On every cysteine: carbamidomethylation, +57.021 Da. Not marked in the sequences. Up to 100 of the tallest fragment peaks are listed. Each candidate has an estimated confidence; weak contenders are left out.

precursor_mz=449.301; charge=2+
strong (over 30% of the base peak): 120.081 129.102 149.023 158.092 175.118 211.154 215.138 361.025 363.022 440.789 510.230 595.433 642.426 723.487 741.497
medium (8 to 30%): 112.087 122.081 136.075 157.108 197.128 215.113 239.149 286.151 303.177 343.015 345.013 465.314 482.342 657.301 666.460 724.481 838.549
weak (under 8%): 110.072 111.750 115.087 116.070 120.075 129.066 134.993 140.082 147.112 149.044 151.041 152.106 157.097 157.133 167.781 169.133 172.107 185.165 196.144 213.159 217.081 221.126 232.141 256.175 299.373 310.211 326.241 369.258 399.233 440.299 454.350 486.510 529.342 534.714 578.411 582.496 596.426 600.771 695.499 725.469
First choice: RVLLLAGR, probability 0.99
Calculated monoisotopic mass: 896.5920 Da | Explained intensity: 47% | Backbone bonds with an ion: 7 of 7 | Protein: Major centromere autoantigen B (CENPB, P07199) | Order taken from the database: none
Matched peaks:
* 112.087 = Imm-R-17
* 129.066 = internal AG
* 157.108 = y1-18
* 158.092 = y1-17
* 175.118 = y1
* 185.165 = internal VL-28
* 213.159 = internal VL
* 215.113 = y2-17
* 232.141 = y2
* 239.149 = b2-17
* 256.175 = b2
* 286.151 = y3-17
* 303.177 = y3
* 326.241 = internal VLL
* 369.258 = b3
* 399.233 = y4-17
* 440.299 = prec-18(2+)
* 440.789 = prec-17(2+)
* 454.350 = a4
* 465.314 = b4-17
* 482.342 = b4
* 529.342 = y5
* 578.411 = b5-17
* 595.433 = b5
* 642.426 = y6
* 666.460 = b6
* 723.487 = b7
* 724.481 = y7-17
* 741.497 = y7

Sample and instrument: Source organism: Homo sapiens. Proteins were digested with trypsin. Frag. method: HCD.